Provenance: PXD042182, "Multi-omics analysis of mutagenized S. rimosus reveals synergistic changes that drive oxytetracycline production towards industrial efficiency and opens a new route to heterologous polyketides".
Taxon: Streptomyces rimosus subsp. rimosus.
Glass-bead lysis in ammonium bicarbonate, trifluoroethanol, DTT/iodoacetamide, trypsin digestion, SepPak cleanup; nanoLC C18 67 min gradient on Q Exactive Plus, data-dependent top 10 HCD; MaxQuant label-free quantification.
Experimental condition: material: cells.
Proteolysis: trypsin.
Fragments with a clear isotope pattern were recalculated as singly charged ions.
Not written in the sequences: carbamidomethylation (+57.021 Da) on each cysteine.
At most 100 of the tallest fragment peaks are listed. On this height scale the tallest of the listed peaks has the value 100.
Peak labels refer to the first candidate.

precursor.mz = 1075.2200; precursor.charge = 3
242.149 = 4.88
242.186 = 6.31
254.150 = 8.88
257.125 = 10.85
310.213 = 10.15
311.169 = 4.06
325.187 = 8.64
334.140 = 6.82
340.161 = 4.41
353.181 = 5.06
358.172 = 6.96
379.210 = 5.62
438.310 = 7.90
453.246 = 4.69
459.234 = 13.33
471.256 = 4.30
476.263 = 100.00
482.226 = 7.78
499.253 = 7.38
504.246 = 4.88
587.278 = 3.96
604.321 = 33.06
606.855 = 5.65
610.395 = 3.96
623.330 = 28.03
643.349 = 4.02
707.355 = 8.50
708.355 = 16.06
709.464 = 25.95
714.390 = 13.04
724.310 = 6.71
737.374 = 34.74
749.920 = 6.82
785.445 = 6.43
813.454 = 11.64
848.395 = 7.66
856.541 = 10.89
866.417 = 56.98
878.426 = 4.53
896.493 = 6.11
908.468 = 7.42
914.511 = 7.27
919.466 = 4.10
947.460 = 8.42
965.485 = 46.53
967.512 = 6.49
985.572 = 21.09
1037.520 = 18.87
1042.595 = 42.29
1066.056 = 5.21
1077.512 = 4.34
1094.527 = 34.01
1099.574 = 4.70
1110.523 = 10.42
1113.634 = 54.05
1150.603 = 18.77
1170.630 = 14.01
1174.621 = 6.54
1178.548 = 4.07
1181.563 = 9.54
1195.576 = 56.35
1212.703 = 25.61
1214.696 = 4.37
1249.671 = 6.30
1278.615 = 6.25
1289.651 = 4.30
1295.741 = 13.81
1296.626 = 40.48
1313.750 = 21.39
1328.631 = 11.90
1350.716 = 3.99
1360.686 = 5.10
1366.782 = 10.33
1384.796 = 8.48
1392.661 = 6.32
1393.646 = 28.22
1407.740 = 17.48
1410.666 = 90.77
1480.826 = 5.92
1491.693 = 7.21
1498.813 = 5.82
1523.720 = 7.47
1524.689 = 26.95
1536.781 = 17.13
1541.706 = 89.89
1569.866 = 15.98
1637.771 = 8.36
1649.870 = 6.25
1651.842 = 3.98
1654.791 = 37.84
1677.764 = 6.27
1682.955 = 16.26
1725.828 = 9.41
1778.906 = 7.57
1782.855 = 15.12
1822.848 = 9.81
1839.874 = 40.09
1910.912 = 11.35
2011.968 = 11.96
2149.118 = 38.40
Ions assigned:
379.210 → y3
476.263 → y4
623.330 → y5
737.374 → y6
866.417 → y7
965.485 → y8
1094.527 → y9
1195.576 → y10
1296.626 → y11
1410.666 → y12
1541.706 → y13
1654.791 → y14
1725.828 → y15
1782.855 → y16
1839.874 → y17
1910.912 → y18
2011.968 → y19
610.395 → b6
709.464 → b7
985.572 → b9
1042.595 → b10
1113.634 → b11
1212.703 → b12
606.855 → b12 2+
1313.750 → b13
1384.796 → b14
749.920 → b16 2+
1569.866 → b17
785.445 → b17 2+
1682.955 → b18
459.234 → y4-NH3
1077.512 → y9-NH3
1178.548 → y10-NH3
1278.615 → y11-H2O
1392.661 → y12-H2O
1393.646 → y12-NH3
1524.689 → y13-NH3
1637.771 → y14-NH3
1822.848 → y17-NH3
254.150 → b3-H2O
1295.741 → b13-H2O
1366.782 → b14-H2O
1480.826 → b16-H2O
1170.630 → b24-H2O 2+
242.149 → int GAL
242.186 → int LK
257.125 → int AGGA
310.213 → int PLV
334.140 → int FEG
438.310 → int KPLV
643.349 → int PLVFEG
Ranking: {"ASLKPLVFEGAVTAGGALMNTTEVENFPGFR": "99%"}
Modifications: none; Monoisotopic mass: 3222.6383 Da; Mass error: -0.1 ppm; Explained intensity: 73%; Backbone bonds with an ion: 22 of 30; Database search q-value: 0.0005; Protein match: Thioredoxin reductase (trxB1, A0ABY3Z495); Measured neutral mass: 3222.638 Da; Order not fixed by the main ion series: A1-L6, F8-E9, G29-R31